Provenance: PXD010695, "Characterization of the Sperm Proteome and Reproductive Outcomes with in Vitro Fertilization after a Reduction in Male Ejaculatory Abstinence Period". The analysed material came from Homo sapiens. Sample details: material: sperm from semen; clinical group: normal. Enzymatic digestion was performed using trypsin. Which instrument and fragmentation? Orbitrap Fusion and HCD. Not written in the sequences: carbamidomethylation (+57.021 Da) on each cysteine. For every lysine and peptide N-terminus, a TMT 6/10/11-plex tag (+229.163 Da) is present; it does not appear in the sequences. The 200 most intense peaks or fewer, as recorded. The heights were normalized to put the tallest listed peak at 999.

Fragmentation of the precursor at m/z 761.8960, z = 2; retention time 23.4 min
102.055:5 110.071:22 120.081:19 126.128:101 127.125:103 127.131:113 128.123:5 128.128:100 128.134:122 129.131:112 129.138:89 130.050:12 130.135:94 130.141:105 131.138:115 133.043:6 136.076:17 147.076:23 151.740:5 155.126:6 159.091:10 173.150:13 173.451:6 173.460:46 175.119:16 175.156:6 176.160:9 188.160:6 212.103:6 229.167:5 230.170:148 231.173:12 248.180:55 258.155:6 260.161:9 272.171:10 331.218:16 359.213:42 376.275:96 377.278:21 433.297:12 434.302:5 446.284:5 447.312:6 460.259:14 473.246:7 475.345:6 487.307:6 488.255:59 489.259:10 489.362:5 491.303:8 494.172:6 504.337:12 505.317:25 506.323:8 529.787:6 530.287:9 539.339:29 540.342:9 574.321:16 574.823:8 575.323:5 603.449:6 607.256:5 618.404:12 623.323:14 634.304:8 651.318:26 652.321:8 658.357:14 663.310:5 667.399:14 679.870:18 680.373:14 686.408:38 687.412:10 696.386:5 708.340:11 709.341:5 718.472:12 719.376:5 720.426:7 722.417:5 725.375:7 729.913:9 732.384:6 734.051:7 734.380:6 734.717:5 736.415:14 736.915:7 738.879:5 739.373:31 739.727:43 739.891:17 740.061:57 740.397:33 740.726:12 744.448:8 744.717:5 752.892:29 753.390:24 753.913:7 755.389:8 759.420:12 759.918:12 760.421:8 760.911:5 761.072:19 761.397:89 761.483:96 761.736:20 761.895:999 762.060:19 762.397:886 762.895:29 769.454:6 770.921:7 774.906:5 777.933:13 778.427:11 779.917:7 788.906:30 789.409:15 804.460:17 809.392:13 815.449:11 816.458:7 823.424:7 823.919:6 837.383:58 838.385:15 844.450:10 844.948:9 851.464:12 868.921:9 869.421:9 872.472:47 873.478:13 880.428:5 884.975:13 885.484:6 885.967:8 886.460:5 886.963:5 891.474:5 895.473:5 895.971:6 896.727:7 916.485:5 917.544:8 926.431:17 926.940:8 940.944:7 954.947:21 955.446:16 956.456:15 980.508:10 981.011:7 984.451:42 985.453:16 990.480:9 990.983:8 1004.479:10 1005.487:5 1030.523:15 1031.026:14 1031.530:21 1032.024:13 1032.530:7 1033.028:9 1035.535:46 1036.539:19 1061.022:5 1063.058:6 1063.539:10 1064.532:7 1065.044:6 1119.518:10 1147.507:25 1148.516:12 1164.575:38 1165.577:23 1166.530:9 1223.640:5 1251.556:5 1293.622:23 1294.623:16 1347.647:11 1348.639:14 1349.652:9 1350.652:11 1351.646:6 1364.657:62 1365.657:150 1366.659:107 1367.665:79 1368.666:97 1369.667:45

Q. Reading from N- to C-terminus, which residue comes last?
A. That is lysine (K).

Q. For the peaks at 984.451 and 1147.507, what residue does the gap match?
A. Difference 163.056, in line with tyrosine (Y) (residue mass 163.063).

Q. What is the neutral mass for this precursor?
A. From (m/z − 1.00728) × 2 we get 1521.777 Da.

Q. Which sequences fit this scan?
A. EEYGEFYK 0.99

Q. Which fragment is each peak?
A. y(1) at 376.275 | y(2) at 539.339 | y(3) at 686.408 | y(4) at 815.449 | y(5) at 872.472 | y(6) at 1035.535 | y(7) at 1164.575 | b(1) at 359.213 | b(2) at 488.255 | b(3) at 651.318 | b(4) at 708.340 | b(5) at 837.383 | b(6) at 984.451 | b(7) at 1147.507 | a(1) at 331.218 | a(2) at 460.259 | a(3) at 623.323 | a(5) at 809.392 | a(6) at 956.456 | a(7) at 1119.518 | parent-H2O^2+ at 752.892 | parent^2+ at 761.895 | imm E at 102.055 | imm F at 120.081 | imm Y at 136.076 | intact tag at 230.170 | tag reporter at 126.128 | tag reporter at 127.125 | tag reporter at 127.131 | tag reporter at 128.123 | tag reporter at 128.128 | tag reporter at 128.134 | tag reporter at 129.131 | tag reporter at 129.138 | tag reporter at 130.135 | tag reporter at 130.141 | tag reporter at 131.138 | intact tag isotope at 231.173 | y(1) isotope at 377.278 | b(2) isotope at 489.259 | y(2) isotope at 540.342 | b(3) isotope at 652.321 | y(3) isotope at 687.412 | b(4) isotope at 709.341 | parent-H2O^2+ isotope at 753.390 | parent^2+ isotope at 762.397 | parent^2+ 2nd isotope at 762.895 | y(4) isotope at 816.458 | b(5) isotope at 838.385 | y(5) isotope at 873.478 | b(6) isotope at 985.453 | y(6) isotope at 1036.539 | b(7) isotope at 1148.516 | y(7) isotope at 1165.577

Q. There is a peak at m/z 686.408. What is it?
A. The peak at m/z 686.408 belongs to y(3), i.e. the last 3 residues (FYK), charge 1+.